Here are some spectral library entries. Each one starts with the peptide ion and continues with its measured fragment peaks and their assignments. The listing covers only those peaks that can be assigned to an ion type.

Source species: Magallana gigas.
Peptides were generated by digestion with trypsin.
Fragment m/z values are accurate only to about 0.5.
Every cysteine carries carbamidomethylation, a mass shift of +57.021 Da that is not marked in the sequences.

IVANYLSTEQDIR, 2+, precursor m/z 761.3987
288.28 20 y2
403.32 8 y3
531.28 25 y4
532.38 4 y4 13C
533.29 5 a5
544.29 15 b5-NH3
545.27 3 b5-NH3 13C
561.33 20 b5
562.24 6 b5 13C
655.54 22 y11++
657.34 29 b6-NH3
658.48 9 b6-NH3 13C
660.32 22 y5
661.38 4 y5 13C
674.40 28 b6
675.42 7 b6 13C
743.57 53 b7-H2O
752.29 19 parent-H2O++
830.51 6 y7-H2O
844.50 6 b8-H2O
848.44 100 y7
849.54 29 y7 13C
944.50 3 y8-NH3
961.52 71 y8
962.49 27 y8 13C
991.54 6 b9
992.62 3 b9 13C
1119.57 4 b10
1120.54 3 b10 13C
1124.54 18 y9
1125.64 10 y9 13C
1217.65 3 b11-NH3
1234.65 10 b11
1235.61 6 b11 13C
1238.60 12 y10
1239.65 9 y10 13C
1309.65 26 y11
1310.68 13 y11 13C
1330.73 3 b12-NH3
1347.73 8 b12
1348.69 6 b12 13C
Estimated confidence: 0.99

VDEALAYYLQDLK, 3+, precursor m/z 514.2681
215.14 7 b2
260.27 12 y2
308.85 22 y5++
357.24 5 y3-H2O
375.33 21 y3
381.65 22 b7++
390.39 76 y6++
415.27 6 b4
463.37 54 b8++
471.87 78 y7++
485.27 10 y4-H2O
486.26 26 y4-NH3
487.39 4 y4-NH3 13C
503.28 95 y4
520.09 9 b9++
528.19 17 b5
529.01 5 b5 13C
581.24 9 b6-H2O
599.30 85 b6 or y10++
616.37 97 y5
617.36 21 y5 13C
663.69 14 y11++
697.75 13 b12++
721.47 4 y12++
762.35 100 b7
763.36 24 b7 13C
779.43 73 y6
780.43 18 y6 13C
925.36 37 b8
926.39 12 b8 13C
942.53 10 y7
1281.52 5 b11
Estimated confidence: 0.99

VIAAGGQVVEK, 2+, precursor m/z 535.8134
185.17 15 a2
213.15 22 b2
276.20 3 y2
284.29 12 b3
327.35 4 a4
355.35 11 b4
375.27 5 y3
412.36 4 b5
430.01 28 y9++
474.32 10 y4
527.01 100 parent-H2O++
602.30 4 y5
642.36 7 y6-NH3
659.39 9 y6
696.42 4 b8
716.40 40 y7
717.40 8 y7 13C
787.46 20 y8
788.45 6 y8 13C
795.47 5 b9
858.48 93 y9
859.48 21 y9 13C
924.49 4 b10
Estimated confidence: 0.99